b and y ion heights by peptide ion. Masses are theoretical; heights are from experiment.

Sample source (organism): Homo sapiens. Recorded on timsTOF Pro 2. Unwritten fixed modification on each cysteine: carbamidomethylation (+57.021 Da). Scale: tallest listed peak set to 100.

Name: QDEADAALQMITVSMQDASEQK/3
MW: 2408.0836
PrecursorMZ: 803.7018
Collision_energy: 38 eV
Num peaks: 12
677.31 44 y(6)
701.27 41 b(7)
734.34 33 y(13)^2+
805.37 48 y(7)
814.36 40 b(8)
936.41 47 y(8)
942.42 50 b(9)
1023.44 100 y(9)
1073.46 20 b(10)
1122.51 40 y(10)
1223.56 29 y(11)
1336.64 18 y(12)

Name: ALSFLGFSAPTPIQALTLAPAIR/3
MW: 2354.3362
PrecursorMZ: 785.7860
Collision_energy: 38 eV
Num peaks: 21
272.16 49 b(3)
359.24 34 y(3)
419.23 28 b(4)
456.29 30 y(4)
527.32 50 y(10)^2+
527.33 54 y(5)
532.31 11 b(5)
589.33 6 b(6)
632.39 44 y(12)^2+
640.41 30 y(6)
682.92 55 y(13)^2+
736.40 44 b(7)
741.46 100 y(7)
766.96 44 y(15)^2+
823.43 27 b(8)
854.55 11 y(8)
925.58 27 y(9)
1053.64 33 y(10)
1092.57 5 b(11)
1166.73 14 y(11)
1619.95 5 y(16)

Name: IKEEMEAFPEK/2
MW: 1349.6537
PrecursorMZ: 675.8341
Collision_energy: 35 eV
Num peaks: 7
371.23 86 b(3)
373.21 91 y(3)
520.28 93 y(4)
720.36 68 y(6)
978.46 100 b(8)
1109.48 38 y(9)
1204.56 27 b(10)

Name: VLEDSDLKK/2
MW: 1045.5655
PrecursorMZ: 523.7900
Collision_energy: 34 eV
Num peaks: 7
275.21 100 y(2)
388.29 28 y(3)
590.35 34 y(5)
705.38 66 y(6)
772.37 29 b(7)
834.42 64 y(7)
947.50 60 y(8)